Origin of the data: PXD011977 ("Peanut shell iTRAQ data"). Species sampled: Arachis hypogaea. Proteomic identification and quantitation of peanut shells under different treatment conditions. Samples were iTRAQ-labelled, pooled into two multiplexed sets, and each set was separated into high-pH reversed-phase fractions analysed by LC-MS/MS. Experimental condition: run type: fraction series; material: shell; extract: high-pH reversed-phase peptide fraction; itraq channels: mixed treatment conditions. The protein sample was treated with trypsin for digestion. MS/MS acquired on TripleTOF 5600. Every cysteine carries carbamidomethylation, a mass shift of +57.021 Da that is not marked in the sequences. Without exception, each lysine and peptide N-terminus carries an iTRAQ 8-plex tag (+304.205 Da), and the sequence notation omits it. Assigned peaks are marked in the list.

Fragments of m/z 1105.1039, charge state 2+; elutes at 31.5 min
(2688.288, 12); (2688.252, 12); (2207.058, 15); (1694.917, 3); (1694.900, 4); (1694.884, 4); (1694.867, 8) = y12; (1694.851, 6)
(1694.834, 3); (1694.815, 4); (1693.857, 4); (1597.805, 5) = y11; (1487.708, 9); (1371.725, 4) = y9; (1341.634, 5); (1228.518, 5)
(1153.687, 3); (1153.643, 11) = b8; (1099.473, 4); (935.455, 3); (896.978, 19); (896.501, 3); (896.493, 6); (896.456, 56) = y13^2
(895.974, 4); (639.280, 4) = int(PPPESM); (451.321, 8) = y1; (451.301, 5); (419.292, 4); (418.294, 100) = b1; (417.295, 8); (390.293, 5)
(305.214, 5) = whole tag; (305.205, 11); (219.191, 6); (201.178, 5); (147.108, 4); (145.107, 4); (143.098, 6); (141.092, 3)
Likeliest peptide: IPPPESMPSFEEIK
Match confidence: probable, 90%
Runners-up: none close
PTMs: only the fixed ones | Elemental formula: C87[13C]14H161N21[15N]2O29S | Monoisotopic mass: 2208.1962 Da | Precursor mass error: -1.3 ppm | Share of listed intensity explained: 51% | Cleavages seen: 6 of 13 | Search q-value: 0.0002 | Taxon: Arachis hypogaea | Neutral mass: 2208.193 Da | Residues whose order the peaks leave open: P4-E5, S6-P8, S9-I13